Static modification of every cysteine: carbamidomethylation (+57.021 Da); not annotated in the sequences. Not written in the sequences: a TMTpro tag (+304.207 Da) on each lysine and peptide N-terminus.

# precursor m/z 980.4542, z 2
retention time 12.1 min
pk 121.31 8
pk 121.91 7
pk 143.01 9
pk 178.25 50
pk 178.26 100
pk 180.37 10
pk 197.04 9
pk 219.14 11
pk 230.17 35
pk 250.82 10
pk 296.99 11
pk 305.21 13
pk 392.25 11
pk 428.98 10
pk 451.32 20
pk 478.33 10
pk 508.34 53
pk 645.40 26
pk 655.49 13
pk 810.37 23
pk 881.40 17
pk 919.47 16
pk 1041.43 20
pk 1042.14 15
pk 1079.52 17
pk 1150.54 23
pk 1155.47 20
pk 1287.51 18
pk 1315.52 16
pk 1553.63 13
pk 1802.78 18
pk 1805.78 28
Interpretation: SECEACNCHGK [confident, 99%]
Modifications: only the fixed ones
Formula: C65[13C]14H128N20[15N]4O27S3
Precursor mass error: +2.3 ppm
Share of listed intensity explained: 44%
Protein's organism: Mus musculus
Measured neutral mass: 1958.894 Da
Residues whose order the peaks leave open: E2-E4
Annotated peaks: 305.21 tag ion, 392.25 b1, 451.32 y1, 508.34 y2, 645.40 y3, 810.37 b4, 881.40 b5, 919.47 y5, 1041.43 b6, 1079.52 y6, 1150.54 y7, 1155.47 b7, 1287.51 a8, 1315.52 b8

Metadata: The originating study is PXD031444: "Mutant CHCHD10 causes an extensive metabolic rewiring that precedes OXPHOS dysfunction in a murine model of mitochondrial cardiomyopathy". The sample was sourced from Mus musculus. Conditions of this sample: material: heart. The digestion used trypsin. Acquired on Orbitrap Fusion Lumos with HCD.